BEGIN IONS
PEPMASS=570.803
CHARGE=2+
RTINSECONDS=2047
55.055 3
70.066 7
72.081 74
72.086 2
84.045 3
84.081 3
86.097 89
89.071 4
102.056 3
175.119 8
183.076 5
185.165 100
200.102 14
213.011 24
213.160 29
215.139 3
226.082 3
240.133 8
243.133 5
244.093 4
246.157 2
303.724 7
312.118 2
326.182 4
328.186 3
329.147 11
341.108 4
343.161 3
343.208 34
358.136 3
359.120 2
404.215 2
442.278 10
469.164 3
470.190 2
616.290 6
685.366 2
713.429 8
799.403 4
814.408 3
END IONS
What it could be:
1. VIENDQVPAR | 99%
Molecular formula: C48H81N15O17 | Monoisotopic mass: 1139.5935 Da | Protein: DUF3815 family (YjjB) (FTRO_0080580, A0A3F3H4S9) | Protein positions: 30-39 | Organism: Fructobacillus tropaeoli
Fragment annotation: 185.165 [a2]; 86.097 [imm. L/I]; 72.081 [imm. V]; 343.208 [y3]; 213.160 [b2]; 442.278 [y4]; 175.119 [y1]; 70.066 [imm. P]; 243.133 [int. IE]; 326.182 [y3-17]; 799.403 [y7]; 244.093 [int. EN]; 341.108 [int. END-18]; 84.045 [imm. E-18]; 215.139 [int. IE-28]; 358.136 [int. NDQ]; 102.056 [imm. E]; 226.082 [int. EN-18]; 343.161 [int. DQV]; 359.120 [int. END]; 246.157 [y2]; 685.366 [y6]

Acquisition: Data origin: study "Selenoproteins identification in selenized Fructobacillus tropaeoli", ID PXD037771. This one is from Fructobacillus tropaeoli. Experimental condition: strain: CRL 2034; material: cell-free extract; medium: MRSf; time: 24 h growth; extract: size-exclusion chromatography selenium peak fraction, trypsin digest. Cleavage enzyme: trypsin. Mass spectrometer: Q Exactive HF. Fragmentation method: HCD.